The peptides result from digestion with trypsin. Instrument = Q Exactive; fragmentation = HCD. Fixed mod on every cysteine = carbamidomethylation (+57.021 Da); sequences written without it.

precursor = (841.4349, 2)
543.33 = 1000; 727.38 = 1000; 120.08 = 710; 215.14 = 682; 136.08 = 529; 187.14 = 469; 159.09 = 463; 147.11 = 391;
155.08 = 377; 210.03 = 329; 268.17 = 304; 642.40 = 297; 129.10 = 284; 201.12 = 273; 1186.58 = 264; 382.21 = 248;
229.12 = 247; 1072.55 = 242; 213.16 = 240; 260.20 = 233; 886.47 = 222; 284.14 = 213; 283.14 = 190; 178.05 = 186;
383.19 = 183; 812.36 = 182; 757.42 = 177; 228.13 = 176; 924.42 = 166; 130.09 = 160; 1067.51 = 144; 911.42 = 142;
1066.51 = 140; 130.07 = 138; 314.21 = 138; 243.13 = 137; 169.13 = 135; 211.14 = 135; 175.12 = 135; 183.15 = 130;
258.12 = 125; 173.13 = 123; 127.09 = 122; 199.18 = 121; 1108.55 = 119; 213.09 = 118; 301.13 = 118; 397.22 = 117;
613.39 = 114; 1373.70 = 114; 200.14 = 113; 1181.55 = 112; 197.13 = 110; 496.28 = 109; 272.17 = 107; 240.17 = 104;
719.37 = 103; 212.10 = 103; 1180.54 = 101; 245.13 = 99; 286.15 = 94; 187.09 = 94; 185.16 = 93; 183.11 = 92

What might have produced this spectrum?
  IDPGLNWEDVPWLK, 0.99

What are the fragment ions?
147.11  y1
260.20  y2
543.33  y4
642.40  y5
757.42  y6
886.47  y7
1072.55  y8
1186.58  y9
727.38  y12++
229.12  b2
383.19  b4
496.28  b5
129.10  y1-H2O
130.09  y1-NH3
201.12  a2
268.17  internal PGL
382.21  internal PGLN
397.22  internal PWL
159.09  Imm-W

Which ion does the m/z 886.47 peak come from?
At m/z 886.47: y7, corresponding to the last 7 residues (EDVPWLK), charge 1+.

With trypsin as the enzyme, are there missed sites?
No missed sites.

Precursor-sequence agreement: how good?
The error is +2.4 ppm, given a calculated m/z of 841.4329.

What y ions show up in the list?
y1, y2, y4, y5, y6, y7, y8, y9 and y12.